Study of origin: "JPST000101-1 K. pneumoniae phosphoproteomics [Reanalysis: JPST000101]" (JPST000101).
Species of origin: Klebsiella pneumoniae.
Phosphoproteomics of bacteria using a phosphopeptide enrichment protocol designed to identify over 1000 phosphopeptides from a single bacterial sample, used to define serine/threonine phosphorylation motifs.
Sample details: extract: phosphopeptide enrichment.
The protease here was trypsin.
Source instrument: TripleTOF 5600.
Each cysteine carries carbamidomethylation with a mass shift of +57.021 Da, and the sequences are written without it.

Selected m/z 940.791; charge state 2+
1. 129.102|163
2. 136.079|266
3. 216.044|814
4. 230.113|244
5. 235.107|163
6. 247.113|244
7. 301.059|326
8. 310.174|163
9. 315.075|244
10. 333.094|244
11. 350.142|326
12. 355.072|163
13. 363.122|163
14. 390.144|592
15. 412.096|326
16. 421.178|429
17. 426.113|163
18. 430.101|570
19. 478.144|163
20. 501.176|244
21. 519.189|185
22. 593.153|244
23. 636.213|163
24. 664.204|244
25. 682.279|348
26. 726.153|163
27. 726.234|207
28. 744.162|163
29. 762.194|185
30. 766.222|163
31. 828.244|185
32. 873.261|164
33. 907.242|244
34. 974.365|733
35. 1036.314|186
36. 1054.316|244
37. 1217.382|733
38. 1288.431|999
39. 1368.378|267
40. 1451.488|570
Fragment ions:
y2	390.14
y3	519.19
y6	974.37
y7	1217.38
y8	1288.43
y9	1451.49
y9^2	726.23
b2	301.06
b3	430.10
b4	593.15
b5	664.20
b6	907.24
y1-H2O	129.10
y3-H2O	501.18
y8-NH3^2	636.21
b3-H2O	412.10
a1	216.04
int YA	235.11
int AY(+79.97)	315.08
Candidates, best first:
* Y(+79.97)GEYAY(+79.97)YEYEY(+79.97)K: probable
* Y(+79.97)GEYAYY(+79.97)EYEY(+79.97)K: unlikely
The site of the modification is ambiguous.
Formula: C80H100N13O34P3
Matched intensity: 63%
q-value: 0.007